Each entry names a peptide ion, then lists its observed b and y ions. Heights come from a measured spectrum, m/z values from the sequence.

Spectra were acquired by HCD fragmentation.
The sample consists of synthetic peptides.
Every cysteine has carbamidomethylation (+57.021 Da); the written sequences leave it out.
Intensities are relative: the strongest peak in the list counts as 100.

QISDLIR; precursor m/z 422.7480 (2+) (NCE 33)
175.119	54	y1
242.150	27	b2
288.203	27	y2
329.182	3	b3
401.287	22	y3
603.346	100	y5

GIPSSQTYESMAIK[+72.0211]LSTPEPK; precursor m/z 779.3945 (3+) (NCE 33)
147.113	76	y1
171.113	13	b2
244.166	11	y2
268.166	21	b3
355.198	24	b4
373.208	12	y3
442.230	49	b5
470.261	37	y4
571.309	100	y5
658.341	31	y6
671.336	16	b7

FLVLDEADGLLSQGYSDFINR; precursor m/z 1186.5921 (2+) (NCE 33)
175.119	21	y1
261.160	100	b2
289.162	21	y2
360.228	36	b3
402.246	11	y3
473.312	3	b4
549.314	54	y4
588.339	5	b5
664.341	10	y5
751.373	18	y6
788.419	3	b7
914.437	12	y7
960.467	8	b9
971.458	50	y8
1073.551	4	b10
1099.517	22	y9
1186.549	78	y10
1299.633	56	y11
1412.717	10	y12
1469.738	45	y13
1584.765	28	y14
1655.802	17	y15
1784.845	9	y16
1899.872	10	y17

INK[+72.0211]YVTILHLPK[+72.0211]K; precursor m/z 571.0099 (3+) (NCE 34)
147.113	10	y1
228.134	11	b2
347.229	11	y2
347.716	12	y5++
404.258	7	y6++
428.250	18	b3
444.282	100	y3
460.800	4	y7++
511.324	15	y8++
557.366	28	y4
560.858	11	y9++
591.314	2	b4
634.374	1	b10++
642.390	14	y10++
694.425	29	y5
742.448	9	y11++
799.469	6	y12++
807.509	22	y6
904.514	2	b7
920.593	10	y7
1021.640	33	y8
1120.709	19	y9
1154.657	3	b9
1283.772	14	y10

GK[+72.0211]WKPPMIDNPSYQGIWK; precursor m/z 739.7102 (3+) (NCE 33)
147.113	28	y1
258.145	100	b2
316.182	8	y5++
333.192	62	y2
335.190	14	b5++
383.716	34	b6++
444.224	37	b3
446.276	3	y3
489.756	58	y8++
503.298	34	y4
546.777	3	y9++
563.292	5	b9++
572.319	5	b4
631.356	22	y5
669.372	13	b5
712.356	3	b12++
794.420	39	y6
823.406	26	y14++
881.452	51	y7
897.465	64	b7
978.504	98	y8
980.493	13	y16++
1010.549	13	b8
1080.551	5	y17++
1092.547	12	y9
1125.576	18	b9
1207.574	20	y10
1239.619	15	b10
1320.658	4	y11
1548.752	3	y13
1645.804	4	y14